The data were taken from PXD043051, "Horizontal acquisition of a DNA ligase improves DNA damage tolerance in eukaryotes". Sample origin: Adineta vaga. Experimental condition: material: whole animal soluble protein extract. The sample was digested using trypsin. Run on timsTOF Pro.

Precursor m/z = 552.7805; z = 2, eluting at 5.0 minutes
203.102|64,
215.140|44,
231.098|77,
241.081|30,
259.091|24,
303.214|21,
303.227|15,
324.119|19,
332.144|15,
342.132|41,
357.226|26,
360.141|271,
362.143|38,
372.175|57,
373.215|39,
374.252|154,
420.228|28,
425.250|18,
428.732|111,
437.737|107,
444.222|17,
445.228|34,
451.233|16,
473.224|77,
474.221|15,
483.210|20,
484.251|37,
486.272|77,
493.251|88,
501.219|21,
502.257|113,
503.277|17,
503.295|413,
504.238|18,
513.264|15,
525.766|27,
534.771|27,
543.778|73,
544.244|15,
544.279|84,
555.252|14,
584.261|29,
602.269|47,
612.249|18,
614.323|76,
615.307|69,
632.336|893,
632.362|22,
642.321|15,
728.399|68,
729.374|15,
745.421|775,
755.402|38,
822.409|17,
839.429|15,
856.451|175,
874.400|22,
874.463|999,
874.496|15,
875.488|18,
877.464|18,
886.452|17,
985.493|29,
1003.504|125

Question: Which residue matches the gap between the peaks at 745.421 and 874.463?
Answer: Observed difference: 129.042. Matching residue: glutamate (E). Residue mass: 129.043.

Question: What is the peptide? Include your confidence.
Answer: {"TEELEEAKR": 0.99}

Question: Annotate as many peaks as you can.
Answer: [(303.214, "y_2 +KR"), (374.252, "y_3 +A"), (503.295, "y_4 +E"), (632.336, "y_5 +E"), (745.421, "y_6 +L"), (373.215, "y_6(2+)"), (874.463, "y_7 +E"), (437.737, "y_7(2+)"), (1003.504, "y_8 +E"), (502.257, "y_8(2+)"), (231.098, "b_2 +TE"), (360.141, "b_3 +E"), (473.224, "b_4 +L"), (602.269, "b_5 +E"), (357.226, "y_3-NH3"), (486.272, "y_4-NH3"), (614.323, "y_5-H2O"), (615.307, "y_5-NH3"), (728.399, "y_6-NH3"), (856.451, "y_7-H2O"), (428.732, "y_7-H2O(2+)"), (985.493, "y_8-H2O"), (493.251, "y_8-H2O(2+)"), (342.132, "b_3-H2O"), (584.261, "b_5-H2O"), (203.102, "a_2"), (332.144, "a_3"), (445.228, "a_4"), (543.778, "parent-H2O(2+)"), (241.081, "internal EE-H2O"), (259.091, "internal EE"), (372.175, "internal EEL"), (501.219, "internal EELE"), (544.279, "parent-H2O(2+) iso1")]